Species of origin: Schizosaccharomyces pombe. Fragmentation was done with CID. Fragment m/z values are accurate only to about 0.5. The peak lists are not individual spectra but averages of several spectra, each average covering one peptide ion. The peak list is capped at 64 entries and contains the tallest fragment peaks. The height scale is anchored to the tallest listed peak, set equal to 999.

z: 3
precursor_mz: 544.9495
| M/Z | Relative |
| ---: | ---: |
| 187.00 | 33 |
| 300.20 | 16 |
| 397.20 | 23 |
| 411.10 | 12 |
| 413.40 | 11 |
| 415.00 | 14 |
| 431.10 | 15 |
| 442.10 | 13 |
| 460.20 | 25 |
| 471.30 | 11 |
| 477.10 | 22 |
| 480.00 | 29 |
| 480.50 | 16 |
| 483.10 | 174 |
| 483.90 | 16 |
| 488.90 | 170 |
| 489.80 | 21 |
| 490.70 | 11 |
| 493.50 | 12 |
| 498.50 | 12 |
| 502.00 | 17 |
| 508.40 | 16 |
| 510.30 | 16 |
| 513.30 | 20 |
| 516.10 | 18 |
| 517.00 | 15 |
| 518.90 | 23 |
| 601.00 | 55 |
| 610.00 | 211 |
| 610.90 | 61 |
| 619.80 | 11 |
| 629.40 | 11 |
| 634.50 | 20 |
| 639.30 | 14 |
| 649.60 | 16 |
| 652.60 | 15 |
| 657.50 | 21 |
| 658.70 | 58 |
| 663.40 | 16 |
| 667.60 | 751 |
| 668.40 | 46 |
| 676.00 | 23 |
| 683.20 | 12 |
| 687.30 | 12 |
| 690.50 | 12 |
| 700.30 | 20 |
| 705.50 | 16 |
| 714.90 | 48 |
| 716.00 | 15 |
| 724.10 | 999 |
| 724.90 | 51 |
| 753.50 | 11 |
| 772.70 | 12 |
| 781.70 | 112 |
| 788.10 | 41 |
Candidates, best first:
- ADIDELGTLGVQHHK: 99%
Modifications: none
Calculated mass: 1631.8267 Da
Explained intensity: 76%
Backbone bonds with an ion: 6 of 14
Protein: NAD/NADP-dependent indole-3-acetaldehyde reductase (SPAC19G12.09, O13848)
What each peak is: {"187.00": "b2", "397.20": "b4-18", "460.20": "y8(2+)", "483.10": "y13(3+)", "488.90": "y9(2+)", "601.00": "y11-18(2+)", "610.00": "y11(2+)", "657.50": "b6", "667.60": "y12(2+)", "714.90": "y13-18(2+)", "724.10": "y13(2+)", "781.70": "y14(2+)"}